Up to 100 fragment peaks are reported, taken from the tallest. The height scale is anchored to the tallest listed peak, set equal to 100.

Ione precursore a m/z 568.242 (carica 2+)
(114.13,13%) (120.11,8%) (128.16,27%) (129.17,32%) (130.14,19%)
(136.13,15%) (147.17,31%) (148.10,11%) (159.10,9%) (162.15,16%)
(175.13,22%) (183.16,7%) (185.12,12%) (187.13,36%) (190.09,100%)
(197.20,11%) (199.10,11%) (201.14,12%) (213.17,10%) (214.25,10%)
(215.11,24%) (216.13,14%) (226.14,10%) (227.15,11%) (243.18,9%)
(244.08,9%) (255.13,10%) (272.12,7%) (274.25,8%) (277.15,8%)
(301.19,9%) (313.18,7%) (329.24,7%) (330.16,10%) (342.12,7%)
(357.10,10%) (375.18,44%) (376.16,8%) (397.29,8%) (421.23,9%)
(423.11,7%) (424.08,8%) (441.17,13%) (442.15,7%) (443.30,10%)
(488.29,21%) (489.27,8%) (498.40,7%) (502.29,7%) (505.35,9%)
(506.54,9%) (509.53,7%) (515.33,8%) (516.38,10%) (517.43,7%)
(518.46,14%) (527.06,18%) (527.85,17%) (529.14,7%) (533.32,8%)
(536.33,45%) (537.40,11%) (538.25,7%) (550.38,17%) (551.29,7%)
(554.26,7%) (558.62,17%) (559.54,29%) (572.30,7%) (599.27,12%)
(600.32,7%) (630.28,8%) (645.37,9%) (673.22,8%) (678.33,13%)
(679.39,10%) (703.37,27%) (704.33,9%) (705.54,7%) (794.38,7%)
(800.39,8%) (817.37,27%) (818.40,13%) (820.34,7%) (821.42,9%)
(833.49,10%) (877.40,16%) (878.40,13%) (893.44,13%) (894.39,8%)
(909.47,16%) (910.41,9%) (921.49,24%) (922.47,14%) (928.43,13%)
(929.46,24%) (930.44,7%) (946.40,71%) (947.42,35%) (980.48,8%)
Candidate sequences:
  [+42.0106]-M[+15.9949]ENSQLC[+125.0477]K | 99%
Modified residues: acetylation on the N-terminus, oxidation on M1 and N-ethylmaleimide on C7; Bond coverage: 6 of 7; Order not shown by the fragments: S4-Q5
Labelled peaks: 129.17 [y1-H2O], 147.17 [y1], 162.15 [a1], 190.09 [b1], 301.19 [b2-H2O], 375.18 [y2], 376.16 [y2+i], 488.29 [y3], 489.27 [y3+i], 502.29 [b4-H2O], 559.54 [precursor-H2O^2], 599.27 [y4-NH3], 630.28 [b5-H2O], 703.37 [y5], 704.33 [y5+i], 800.39 [y6-NH3], 817.37 [y6], 818.40 [y6+i], 928.43 [y7-H2O], 929.46 [y7-NH3], 930.44 [y7-NH3+i], 946.40 [y7], 947.42 [y7+i]

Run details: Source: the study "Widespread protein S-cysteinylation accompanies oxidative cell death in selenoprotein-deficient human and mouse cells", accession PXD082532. The study covers Homo sapiens and Mus musculus. Conditions of this sample: extract: in-gel tryptic digest. Proteins were digested with trypsin. MS instrument: Orbitrap Fusion Lumos | fragmentation: HCD. Fragments were measured at unit resolution, so match them within 0.5 m/z.